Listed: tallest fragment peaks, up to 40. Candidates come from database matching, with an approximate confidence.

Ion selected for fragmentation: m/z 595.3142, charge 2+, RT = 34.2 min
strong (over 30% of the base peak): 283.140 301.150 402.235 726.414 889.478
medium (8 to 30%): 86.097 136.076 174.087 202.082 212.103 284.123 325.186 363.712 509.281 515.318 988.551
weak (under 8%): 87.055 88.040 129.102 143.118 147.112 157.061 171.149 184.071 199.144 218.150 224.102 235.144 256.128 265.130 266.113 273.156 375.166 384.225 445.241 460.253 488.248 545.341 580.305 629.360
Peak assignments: 147.11 y1 +K, 218.15 y2 +A, 402.24 y4 +PS, 515.32 y5 +L, 629.36 y6 +N, 726.41 y7 +P, 363.71 y7(2+), 889.48 y8 +Y, 445.24 y8(2+), 988.55 y9 +V, 202.08 b2 +NS, 301.15 b3 +V, 129.10 y1-H2O, 384.23 y4-H2O, 184.07 b2-H2O, 283.14 b3-H2O, 284.12 b3-NH3, 87.06 a1, 174.09 a2, 273.16 a3, 212.10 int. PN, 256.13 int. PSA, 325.19 int. PNL, 375.17 int. YPN, 488.25 int. YPNL, 580.31 int. PNLPSA, 86.10 imm L/I, 136.08 imm Y
Match: NSVYPNLPSAK [99%]
Chemical formula: C53H84N14O17
Calculated monoisotopic mass: 1188.6139 Da
Matched intensity: 89%
Bonds covered: 8 of 10
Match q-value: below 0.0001
From protein: Nudix hydrolase domain-containing protein (SMACR_02163, A0A8S8ZYF5)
Residues: 733-743
Species: Sordaria macrospora
Observed mass: 1188.614 Da

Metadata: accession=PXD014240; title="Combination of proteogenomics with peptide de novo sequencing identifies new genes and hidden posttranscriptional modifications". Sample from Sordaria macrospora. Sample conditions: strain: R19027 (wild type); genotype: wild type; genome: PRJNA391581; material: mycelium; time: 7 days; medium: BMM liquid medium; method: trypsin digestion, pH 8. Protein cleavage by trypsin.